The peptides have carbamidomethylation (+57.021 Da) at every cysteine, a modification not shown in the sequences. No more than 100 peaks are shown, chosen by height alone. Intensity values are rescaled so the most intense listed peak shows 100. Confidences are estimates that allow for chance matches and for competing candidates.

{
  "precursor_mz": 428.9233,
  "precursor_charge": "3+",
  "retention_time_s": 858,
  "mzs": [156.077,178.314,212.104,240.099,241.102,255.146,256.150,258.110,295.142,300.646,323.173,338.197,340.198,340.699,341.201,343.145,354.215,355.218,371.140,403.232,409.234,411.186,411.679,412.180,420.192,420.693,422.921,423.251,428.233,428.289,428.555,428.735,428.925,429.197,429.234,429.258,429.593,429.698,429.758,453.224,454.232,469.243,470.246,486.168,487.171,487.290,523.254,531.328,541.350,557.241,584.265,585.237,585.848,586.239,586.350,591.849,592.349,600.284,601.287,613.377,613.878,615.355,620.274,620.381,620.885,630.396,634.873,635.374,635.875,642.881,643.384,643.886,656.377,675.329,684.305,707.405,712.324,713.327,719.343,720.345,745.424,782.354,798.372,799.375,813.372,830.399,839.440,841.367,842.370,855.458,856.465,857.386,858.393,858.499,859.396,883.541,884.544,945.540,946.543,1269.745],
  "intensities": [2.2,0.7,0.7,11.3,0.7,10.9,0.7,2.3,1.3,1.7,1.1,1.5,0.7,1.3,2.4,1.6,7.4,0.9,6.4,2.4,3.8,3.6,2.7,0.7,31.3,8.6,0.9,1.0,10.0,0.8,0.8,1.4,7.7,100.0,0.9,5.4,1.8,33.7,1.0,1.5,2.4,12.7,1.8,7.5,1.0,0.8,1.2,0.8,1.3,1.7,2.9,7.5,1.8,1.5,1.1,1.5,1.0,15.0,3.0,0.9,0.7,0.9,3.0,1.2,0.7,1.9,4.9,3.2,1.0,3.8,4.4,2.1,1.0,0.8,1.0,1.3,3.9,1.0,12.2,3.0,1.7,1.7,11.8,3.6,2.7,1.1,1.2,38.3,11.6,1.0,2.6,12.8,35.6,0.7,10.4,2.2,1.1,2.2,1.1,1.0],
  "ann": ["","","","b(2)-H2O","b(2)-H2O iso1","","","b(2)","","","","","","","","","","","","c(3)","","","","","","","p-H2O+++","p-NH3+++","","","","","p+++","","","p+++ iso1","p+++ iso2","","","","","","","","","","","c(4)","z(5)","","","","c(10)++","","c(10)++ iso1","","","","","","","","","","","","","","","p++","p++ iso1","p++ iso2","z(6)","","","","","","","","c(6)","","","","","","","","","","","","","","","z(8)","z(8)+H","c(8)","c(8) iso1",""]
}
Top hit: QEKKVDLSKPL (confidence 0.90)
PTMs: none
Calculated mass: 1283.7449 Da
Backbone bonds with an ion: 7 of 10
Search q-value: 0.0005
Organism: Homo sapiens
Order not shown by the fragments: Q1-E2, L7-S8, K9-P10

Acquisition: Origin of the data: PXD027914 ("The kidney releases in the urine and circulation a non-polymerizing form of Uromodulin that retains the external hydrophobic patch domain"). Sample source (organism): Homo sapiens. Proteins were cut into peptides with chymotrypsin. Dissociation method: EThcD.